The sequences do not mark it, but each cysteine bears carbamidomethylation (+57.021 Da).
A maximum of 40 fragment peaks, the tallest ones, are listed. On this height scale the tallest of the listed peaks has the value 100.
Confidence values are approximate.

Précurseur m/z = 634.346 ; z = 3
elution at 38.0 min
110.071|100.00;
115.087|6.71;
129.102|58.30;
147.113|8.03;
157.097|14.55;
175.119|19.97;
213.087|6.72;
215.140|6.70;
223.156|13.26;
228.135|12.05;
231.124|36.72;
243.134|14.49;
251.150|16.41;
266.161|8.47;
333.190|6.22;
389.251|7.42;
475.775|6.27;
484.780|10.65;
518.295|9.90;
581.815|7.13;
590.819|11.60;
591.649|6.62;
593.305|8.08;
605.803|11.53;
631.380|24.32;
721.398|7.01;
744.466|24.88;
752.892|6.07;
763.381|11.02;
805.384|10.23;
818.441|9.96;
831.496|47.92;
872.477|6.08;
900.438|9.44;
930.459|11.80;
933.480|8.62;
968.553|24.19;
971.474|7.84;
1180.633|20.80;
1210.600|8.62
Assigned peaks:
ion	m/z
y1+ +R	175.119
y3+ +TL	389.251
y4+ +E	518.295
y5+ +I	631.380
y6+ +I	744.466
y7+ +S	831.496
y8+ +H	968.553
y8++	484.780
y10+ +PD	1180.633
y10++	590.819
y15+++	591.649
b2+ +KH	266.161
b6+	721.398
b8+ +PD	933.480
y8-H2O++	475.775
y10-H2O++	581.815
y13-H2O++	752.892
int PD	213.087
int TL	215.140
int HL-CO	223.156
int LE	243.134
int HL	251.150
Imm-H	110.071
Best match: KHLEVNPDHSIIETLR
Confidence in the match: near certain, 99%
PTMs: none | Molecular formula: C83H137N25O26 | Theoretical neutral mass: 1900.0167 Da | Cleavages seen: 10 of 15 | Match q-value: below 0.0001 | Observed mass: 1900.016 Da | Order taken from the database: L3-N6, P7-D8, T14-L15
Likely also present: GVAASTSDPAAAHAMLDSAR, charge 3, m/z 633.64; its peaks: b2+ 157.097, b3+ 228.135, y3+ 333.190, y7+ 763.381, y8+ 900.438, y9+ 971.474, y12+ 1210.600

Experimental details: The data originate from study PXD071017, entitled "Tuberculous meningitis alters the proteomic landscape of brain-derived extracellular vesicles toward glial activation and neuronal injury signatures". The sample is from Oryctolagus cuniculus. Sample conditions: material: brain-derived extracellular vesicles. enzyme=trypsin. Instrument: Orbitrap Exploris 240.